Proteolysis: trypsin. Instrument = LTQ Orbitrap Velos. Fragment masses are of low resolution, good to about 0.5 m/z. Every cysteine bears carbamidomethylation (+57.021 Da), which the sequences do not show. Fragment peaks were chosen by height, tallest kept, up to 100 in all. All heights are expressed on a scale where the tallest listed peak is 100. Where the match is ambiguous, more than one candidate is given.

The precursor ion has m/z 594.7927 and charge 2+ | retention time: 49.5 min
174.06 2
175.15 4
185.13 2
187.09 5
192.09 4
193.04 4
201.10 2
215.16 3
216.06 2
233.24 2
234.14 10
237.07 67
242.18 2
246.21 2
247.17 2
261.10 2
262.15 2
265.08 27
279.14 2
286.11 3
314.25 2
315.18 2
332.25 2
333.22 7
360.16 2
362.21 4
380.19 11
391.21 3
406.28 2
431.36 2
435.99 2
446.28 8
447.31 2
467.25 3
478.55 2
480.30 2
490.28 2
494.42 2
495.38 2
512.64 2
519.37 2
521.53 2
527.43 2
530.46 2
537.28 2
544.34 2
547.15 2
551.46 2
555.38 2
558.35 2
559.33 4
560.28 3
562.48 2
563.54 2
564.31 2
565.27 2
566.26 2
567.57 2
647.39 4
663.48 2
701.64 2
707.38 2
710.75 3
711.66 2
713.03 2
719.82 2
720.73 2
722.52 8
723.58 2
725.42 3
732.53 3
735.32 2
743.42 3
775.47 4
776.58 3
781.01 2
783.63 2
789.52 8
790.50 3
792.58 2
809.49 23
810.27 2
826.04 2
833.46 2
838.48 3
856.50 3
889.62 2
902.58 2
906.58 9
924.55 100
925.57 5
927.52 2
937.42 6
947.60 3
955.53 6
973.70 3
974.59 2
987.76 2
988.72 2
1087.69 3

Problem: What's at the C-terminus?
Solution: K, that is, lysine.

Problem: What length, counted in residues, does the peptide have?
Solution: Residue count: 10.

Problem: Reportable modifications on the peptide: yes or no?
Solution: No, there is none to report.

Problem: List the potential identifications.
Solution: TYDSEFLVSK
Match confidence: 99%

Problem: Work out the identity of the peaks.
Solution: y2+ at 234.14 | a2+ at 237.07 | b2+ at 265.08 | y3+ at 333.22 | b3-H2O+ at 362.21 | b3+ at 380.19 | y4+ at 446.28 | y4+ M+1 at 447.31 | b4+ at 467.25 | y9++ at 544.34 | y6+ at 722.52 | y6+ M+1 at 723.58 | b6-H2O+ at 725.42 | b6+ at 743.42 | y7+ at 809.49 | b7-H2O+ at 838.48 | b7+ at 856.50 | y8-H2O+ at 906.58 | y8+ at 924.55 | y8+ M+1 at 925.57 | b8-H2O+ at 937.42 | b8+ at 955.53